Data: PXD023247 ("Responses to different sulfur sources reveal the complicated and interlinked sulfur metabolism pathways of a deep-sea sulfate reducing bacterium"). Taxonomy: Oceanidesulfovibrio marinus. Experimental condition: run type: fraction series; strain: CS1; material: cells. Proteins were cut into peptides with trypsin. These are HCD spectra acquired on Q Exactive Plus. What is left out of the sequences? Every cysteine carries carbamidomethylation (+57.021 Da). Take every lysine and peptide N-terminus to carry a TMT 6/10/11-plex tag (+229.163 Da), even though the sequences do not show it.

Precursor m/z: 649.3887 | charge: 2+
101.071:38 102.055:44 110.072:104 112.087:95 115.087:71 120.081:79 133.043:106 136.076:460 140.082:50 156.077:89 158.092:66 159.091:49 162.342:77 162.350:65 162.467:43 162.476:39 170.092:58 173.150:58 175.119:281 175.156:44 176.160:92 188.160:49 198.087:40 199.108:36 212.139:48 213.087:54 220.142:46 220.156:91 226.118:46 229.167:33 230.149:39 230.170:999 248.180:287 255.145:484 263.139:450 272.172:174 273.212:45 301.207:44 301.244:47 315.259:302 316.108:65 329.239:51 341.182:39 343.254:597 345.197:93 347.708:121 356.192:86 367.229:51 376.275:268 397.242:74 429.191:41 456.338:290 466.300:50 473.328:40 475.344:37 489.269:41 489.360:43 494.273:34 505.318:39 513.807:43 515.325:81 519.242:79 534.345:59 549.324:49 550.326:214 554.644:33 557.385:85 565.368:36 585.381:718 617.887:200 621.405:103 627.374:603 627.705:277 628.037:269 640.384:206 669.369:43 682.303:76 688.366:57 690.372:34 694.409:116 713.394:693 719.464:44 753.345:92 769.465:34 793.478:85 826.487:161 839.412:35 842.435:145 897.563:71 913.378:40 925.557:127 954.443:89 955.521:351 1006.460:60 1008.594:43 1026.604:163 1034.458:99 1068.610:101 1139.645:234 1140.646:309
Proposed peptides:
1) LLEPSGVTPR: 99%
Mods: only the fixed ones
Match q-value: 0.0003
Residues the ladder does not order: P4-S5
Explained peaks: 102.06 immonium E | 112.09 immonium R-NH3 | 158.09 y1-NH3 | 175.12 y1 | 230.17 intact tag | 255.15 y2-NH3 | 272.17 y2 | 315.26 a1 | 341.18 internal PSGV | 343.25 b1 | 356.19 y3-NH3 | 456.34 b2 | 557.39 a3 | 585.38 b3 | 640.38 precursor-H2O++ | 713.39 y7 | 769.47 b5 | 826.49 b6 | 842.44 y8 | 897.56 a7 | 925.56 b7 | 955.52 y9 | 1008.59 b8-H2O | 1026.60 b8